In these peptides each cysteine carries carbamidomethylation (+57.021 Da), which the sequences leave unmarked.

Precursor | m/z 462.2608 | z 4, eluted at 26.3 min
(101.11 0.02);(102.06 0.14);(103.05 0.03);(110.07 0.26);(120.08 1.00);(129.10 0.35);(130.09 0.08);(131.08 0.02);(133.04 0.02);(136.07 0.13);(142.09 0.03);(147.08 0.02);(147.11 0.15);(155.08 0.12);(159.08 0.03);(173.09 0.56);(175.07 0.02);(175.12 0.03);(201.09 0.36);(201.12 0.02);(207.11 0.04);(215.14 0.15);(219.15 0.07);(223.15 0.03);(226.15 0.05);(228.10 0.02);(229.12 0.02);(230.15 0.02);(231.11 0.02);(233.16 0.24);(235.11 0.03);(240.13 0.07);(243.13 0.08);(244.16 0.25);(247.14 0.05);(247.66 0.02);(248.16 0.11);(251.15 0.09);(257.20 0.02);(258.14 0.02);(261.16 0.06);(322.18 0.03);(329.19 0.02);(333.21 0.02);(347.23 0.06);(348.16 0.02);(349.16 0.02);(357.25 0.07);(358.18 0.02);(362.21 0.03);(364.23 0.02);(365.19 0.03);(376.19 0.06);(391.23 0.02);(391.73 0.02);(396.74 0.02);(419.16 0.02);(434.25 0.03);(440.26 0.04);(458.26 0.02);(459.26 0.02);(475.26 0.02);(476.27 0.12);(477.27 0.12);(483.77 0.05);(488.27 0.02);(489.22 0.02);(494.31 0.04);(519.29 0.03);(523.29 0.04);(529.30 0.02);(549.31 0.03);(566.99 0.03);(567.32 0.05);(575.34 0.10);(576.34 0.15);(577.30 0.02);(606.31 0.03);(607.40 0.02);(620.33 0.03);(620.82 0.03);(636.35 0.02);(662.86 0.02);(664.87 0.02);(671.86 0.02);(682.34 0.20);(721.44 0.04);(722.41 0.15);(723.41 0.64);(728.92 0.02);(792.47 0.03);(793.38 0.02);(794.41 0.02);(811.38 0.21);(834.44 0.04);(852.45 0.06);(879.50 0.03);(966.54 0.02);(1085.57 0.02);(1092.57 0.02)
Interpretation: FLEKKYASSANLHLPK, probability 0.99
Elemental formula: C86H136N22O23
Monoisotopic mass: 1845.0149 Da
Error: -0.4 ppm
Backbone bonds with an ion: 14 of 15
Protein match: Alpha-1-antiproteinase (SERPINA1, P34955)
Position in protein: 297-312
Taxon: Bos taurus
Measured neutral mass: 1845.014 Da
Residues the ladder does not order: K5-Y6
Peak annotations:
101.11 Imm-K
102.06 Imm-E
110.07 Imm-H
120.08 Imm-F
129.10 y1-18
130.09 y1-17
136.07 Imm-Y
147.11 y1
226.15 y2-18
233.16 a2
244.16 y2
247.66 y4^2
261.16 b2
357.25 y3
362.21 a3
364.23 internal LHL
365.19 internal NLH
396.74 y7^2
440.26 y8^2
475.26 b8-18^2
483.77 y9^2
494.31 y4
519.29 y10^2
529.30 y14^3
566.99 y15^3
567.32 b15^3
607.40 y5
620.33 b11^2
620.82 b11^2+i
664.87 y12^2
721.44 y6
728.92 y13^2
792.47 y7
879.50 y8
966.54 y9

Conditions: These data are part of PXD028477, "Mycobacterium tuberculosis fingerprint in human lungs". The study covers Homo sapiens and Mycobacterium tuberculosis H37Rv. Sample details: material: exhaled breath condensate; extract: total protein, trypsin digest. Protein digestion was performed with trypsin. The mass spectrometer used for acquisition was Q Exactive HF-X.